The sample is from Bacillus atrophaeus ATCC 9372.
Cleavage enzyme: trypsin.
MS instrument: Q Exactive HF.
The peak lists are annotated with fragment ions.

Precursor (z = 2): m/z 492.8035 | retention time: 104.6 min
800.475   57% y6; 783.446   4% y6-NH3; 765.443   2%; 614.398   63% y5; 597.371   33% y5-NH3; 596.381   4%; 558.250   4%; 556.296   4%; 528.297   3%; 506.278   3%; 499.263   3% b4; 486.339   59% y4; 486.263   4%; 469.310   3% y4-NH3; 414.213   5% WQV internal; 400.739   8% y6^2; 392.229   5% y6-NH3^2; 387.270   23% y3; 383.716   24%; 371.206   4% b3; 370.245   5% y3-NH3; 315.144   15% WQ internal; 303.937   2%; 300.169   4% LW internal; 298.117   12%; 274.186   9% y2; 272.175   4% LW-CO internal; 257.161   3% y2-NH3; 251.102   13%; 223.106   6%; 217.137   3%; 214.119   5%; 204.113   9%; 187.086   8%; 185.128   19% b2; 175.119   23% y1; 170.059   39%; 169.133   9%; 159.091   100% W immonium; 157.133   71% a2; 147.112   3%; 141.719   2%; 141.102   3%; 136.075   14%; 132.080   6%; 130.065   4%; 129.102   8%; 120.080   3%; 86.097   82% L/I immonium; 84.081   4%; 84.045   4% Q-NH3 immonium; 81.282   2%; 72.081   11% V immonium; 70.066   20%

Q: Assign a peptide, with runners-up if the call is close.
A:
* ALWQVLVR, secure, 99%

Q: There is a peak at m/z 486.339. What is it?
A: That's y4 at m/z 486.339, in other words the last 4 residues (VLVR), charge 1+.

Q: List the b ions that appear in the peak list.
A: b2, b3 and b4.